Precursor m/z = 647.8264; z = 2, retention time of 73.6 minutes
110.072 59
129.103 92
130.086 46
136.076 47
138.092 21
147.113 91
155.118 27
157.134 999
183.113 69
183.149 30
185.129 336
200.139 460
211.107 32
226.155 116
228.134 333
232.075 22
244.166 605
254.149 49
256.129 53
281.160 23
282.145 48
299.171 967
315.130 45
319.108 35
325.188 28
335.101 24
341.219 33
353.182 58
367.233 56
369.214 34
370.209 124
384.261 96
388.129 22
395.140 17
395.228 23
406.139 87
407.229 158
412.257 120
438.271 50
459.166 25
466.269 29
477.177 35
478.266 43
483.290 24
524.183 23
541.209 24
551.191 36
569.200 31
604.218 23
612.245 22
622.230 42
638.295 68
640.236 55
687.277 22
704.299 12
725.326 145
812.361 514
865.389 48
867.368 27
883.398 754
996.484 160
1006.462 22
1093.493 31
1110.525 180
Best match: AINLASSC[+57.0215]AYPK
Conf.: very high, 99%
Alternatives: -
Modified residues: carbamidomethylation on C8
Elemental formula: C56H91N15O18S
Theoretical neutral mass: 1293.6387 Da
Mass error: -0.4 ppm
Share of listed intensity explained: 85%
Backbone bonds with an ion: 10 of 11
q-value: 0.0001
Measured neutral mass: 1293.638 Da
Order not shown by the fragments: A1-I2
Fragment annotation:
129.103	y1-H2O
130.086	y1-NH3
136.076	imm(Y)
147.113	y1
157.134	a2
185.129	b2
200.139	int(IN-CO)
226.155	y2-H2O
228.134	int(IN)
232.075	int(C[+57.0215]A)
244.166	y2
281.160	b3-H2O
282.145	b3-NH3
299.171	b3
319.108	int(SC[+57.0215]A)
335.101	int(SSC[+57.0215])
341.219	int(INL)
384.261	a4
395.140	int(C[+57.0215]AY)
395.228	b4-NH3
406.139	int(ASSC[+57.0215])
407.229	y3
412.257	b4
466.269	b5-NH3
478.266	y4
483.290	b5
638.295	y5
725.326	y6
812.361	y7
865.389	y8-H2O
883.398	y8
996.484	y9
1093.493	y10-NH3
1110.525	y10

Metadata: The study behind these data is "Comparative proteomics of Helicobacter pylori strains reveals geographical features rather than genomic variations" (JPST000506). Experimental condition: organism: Helicobacter pylori. Digested with trypsin.